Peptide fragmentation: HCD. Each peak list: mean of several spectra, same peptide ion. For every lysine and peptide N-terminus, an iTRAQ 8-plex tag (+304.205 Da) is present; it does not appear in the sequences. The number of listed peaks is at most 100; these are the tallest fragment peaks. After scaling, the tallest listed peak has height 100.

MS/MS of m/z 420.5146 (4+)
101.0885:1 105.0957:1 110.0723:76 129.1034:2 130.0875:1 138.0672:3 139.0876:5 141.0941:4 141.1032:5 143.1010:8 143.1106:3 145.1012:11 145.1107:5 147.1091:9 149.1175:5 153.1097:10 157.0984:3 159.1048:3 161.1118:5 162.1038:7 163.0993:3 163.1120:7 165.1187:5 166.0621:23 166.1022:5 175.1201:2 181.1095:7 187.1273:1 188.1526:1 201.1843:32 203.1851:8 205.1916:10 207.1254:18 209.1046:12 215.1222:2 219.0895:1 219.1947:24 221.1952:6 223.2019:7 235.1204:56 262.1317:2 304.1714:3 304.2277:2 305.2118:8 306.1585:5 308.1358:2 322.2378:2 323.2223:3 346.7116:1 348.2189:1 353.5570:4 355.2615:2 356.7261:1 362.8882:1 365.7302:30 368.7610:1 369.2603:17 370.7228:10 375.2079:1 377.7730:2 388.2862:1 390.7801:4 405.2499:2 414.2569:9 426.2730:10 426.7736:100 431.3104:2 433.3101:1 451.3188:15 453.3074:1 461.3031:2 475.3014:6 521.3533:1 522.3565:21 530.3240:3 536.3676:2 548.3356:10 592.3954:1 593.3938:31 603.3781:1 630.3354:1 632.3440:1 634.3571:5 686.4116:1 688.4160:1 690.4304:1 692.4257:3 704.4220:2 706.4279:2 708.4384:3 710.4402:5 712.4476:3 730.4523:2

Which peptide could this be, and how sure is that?
KDPHAAK (99%)

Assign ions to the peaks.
{"y(1)": 451.3188, "y(2)": 522.3565, "y(3)": 593.3938, "y(4)": 730.4523, "y(4)²⁺": 365.7302, "y(5)²⁺": 414.2569, "b(1)²⁺": 369.2603, "b(2)²⁺": 426.7736, "b(3)²⁺": 475.3014, "b(4)³⁺": 362.8882, "y(1)-H2O": 433.3101, "y(4)-H2O": 712.4476, "int HA-CO": 181.1095, "int PH-CO": 207.1254, "int HA": 209.1046, "int PH": 235.1204, "int PHA": 306.1585, "immonium H": 110.0723, "cleaved tag": 305.2118}

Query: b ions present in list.
b1, b2, b3 and b4.

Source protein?
Exu regulon transcriptional regulator (exuR, P0ACL2), residues 205 to 211.

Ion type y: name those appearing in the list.
y1, y2, y3, y4 and y5.